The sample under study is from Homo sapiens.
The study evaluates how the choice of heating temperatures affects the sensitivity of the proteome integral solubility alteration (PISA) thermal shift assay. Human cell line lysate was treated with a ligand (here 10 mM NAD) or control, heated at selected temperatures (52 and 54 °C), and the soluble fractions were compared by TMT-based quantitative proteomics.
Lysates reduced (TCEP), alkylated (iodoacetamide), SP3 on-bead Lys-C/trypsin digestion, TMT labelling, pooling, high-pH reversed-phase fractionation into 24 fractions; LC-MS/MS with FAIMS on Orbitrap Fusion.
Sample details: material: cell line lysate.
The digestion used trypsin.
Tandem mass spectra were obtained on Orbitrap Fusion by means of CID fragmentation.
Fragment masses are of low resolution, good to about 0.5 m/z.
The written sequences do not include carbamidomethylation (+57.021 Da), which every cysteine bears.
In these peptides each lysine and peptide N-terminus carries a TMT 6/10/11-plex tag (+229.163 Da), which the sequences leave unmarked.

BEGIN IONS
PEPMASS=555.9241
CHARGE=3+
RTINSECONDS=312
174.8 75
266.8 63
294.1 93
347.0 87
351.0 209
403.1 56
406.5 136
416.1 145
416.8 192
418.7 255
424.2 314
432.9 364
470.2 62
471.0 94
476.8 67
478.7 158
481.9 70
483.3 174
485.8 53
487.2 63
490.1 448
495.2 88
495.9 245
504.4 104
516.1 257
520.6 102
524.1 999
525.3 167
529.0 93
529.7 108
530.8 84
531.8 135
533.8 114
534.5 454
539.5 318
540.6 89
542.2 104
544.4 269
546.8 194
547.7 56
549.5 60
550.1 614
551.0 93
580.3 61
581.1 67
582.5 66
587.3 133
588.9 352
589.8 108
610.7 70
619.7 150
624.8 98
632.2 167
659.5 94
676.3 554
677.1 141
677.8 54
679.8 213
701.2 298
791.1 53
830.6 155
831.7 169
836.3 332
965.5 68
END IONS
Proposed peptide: EEVNECGESIDR
Conf.: near certain
Formula: C63[13C]4H109N18[15N]O28S
Precursor mass error: -0.6 ppm
Matched intensity: 45%
Bond coverage: 7 of 11
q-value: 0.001
Annotated peaks: 403.1 [y3 +IDR], 490.1 [y4 +S], 676.3 [y6 +GE], 836.3 [y7 +C], 418.7 [y7²⁺], 965.5 [y8 +E], 483.3 [y8²⁺], 587.3 [b3 +EEV], 701.2 [b4 +N], 495.9 [b6²⁺ +EC], 524.1 [b7²⁺ +G], 588.9 [b8²⁺ +E], 632.2 [b9²⁺ +S], 470.2 [b2-H2O], 679.8 [b10-H2O²⁺], 550.1 [prec-H2O³⁺], 677.1 [y6 M+1]